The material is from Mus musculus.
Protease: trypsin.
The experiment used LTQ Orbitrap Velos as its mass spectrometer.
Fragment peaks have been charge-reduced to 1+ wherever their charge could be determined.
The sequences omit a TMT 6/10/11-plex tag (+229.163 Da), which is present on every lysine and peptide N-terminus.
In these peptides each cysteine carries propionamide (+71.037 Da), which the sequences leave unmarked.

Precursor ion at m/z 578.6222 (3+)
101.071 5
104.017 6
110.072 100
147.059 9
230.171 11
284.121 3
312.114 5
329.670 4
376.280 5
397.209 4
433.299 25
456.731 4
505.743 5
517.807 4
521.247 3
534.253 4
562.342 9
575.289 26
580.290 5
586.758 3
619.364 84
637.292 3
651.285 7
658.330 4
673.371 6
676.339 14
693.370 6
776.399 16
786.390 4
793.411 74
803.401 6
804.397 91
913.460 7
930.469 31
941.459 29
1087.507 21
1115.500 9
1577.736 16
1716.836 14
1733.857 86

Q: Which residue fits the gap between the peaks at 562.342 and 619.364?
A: With a residue mass of 57.021, glycine (G) matches the gap of 57.022.

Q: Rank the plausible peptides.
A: TEDTQHCGEGK
Assignment confidence: very high, 99%
Next best: n/a

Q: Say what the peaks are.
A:
immonium Q 101.07
immonium H 110.07
whole tag 230.17
internal-HC-CO 284.12
internal-HC 312.11
y1 376.28
y5^2+ 397.21
y2 433.30
y6-H2O^2+ 456.73
y3 562.34
b3 575.29
y8^2+ 580.29
y4 619.36
b9^2+ 651.29
b4-H2O 658.33
b4 676.34
a5 776.40
b5-H2O 786.39
y5 793.41
b5 804.40
a6 913.46
y6 930.47
b6 941.46
a7 1087.51
b7 1115.50
prec 1733.86

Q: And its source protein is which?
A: Sodium-coupled neutral amino acid transporter 3 (Slc38a3, Q9DCP2), residues 35 to 45.